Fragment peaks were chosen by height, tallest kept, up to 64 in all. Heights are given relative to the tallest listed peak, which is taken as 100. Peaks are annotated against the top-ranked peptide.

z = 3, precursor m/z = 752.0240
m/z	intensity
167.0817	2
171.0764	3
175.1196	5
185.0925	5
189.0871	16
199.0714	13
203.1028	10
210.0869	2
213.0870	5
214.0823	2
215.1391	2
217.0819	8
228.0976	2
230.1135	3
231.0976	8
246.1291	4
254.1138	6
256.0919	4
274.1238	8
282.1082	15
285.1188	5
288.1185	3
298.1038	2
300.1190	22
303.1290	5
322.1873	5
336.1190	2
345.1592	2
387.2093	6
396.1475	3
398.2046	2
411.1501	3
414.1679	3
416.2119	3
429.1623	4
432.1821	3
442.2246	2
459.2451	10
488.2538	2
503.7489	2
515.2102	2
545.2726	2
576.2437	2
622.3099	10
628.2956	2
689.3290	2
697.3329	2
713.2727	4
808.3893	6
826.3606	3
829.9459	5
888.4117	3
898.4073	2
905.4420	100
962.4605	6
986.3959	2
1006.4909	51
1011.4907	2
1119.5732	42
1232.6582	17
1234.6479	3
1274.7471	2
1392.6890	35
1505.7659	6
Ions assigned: 175.1196 is y1 +R; 322.1873 is y2 +F; 459.2451 is y3 +H; 622.3099 is y4 +Y; 808.3893 is y5 +W; 905.4420 is y6 +P; 1006.4909 is y7 +T; 503.7489 is y7++; 1119.5732 is y8 +L; 1232.6582 is y9 +I; 1392.6890 is y10 +C(cam); 1505.7659 is y11 +I; 217.0819 is b2 +DT; 442.2246 is y3-NH3; 888.4117 is y6-NH3; 199.0714 is b2-H2O; 300.1190 is b3-H2O; 429.1623 is b4-H2O; 189.0871 is a2; 185.0925 is int TT-H2O; 203.1028 is int TT; 213.0870 is int TE-H2O; 215.1391 is int LT; 231.0976 is int TE; 246.1291 is int IC(cam)-CO; 274.1238 is int IC(cam); 288.1185 is int TEG; 303.1290 is int GSSA; 345.1592 is int AIC(cam); 387.2093 is int IC(cam)I; 488.2538 is int C(cam)ILT
Top hit: DTTEGSSAIC(cam)ILTPWYHFR - 99%
Modifications: carbamidomethylation on C10
Chemical formula: C101H148N26O31S
Monoisotopic mass: 2253.0525 Da
Error: -1.0 ppm
Matched intensity: 80%
Cleavages seen: 12 of 18
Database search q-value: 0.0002
Measured neutral mass: 2253.050 Da
Order not fixed by the main ion series: D1-T2, T3-A8

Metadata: Source organism: Verticillium dahliae JR2. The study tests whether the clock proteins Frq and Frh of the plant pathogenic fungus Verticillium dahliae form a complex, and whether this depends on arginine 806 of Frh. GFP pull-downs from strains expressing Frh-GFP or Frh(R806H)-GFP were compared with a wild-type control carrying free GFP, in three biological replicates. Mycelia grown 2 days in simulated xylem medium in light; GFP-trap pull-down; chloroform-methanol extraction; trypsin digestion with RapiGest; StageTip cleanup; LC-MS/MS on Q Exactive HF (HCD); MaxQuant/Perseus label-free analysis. The protein sample was treated with trypsin for digestion. Instrument for these spectra: Q Exactive HF. Note that fragments of known charge are reported as if singly charged.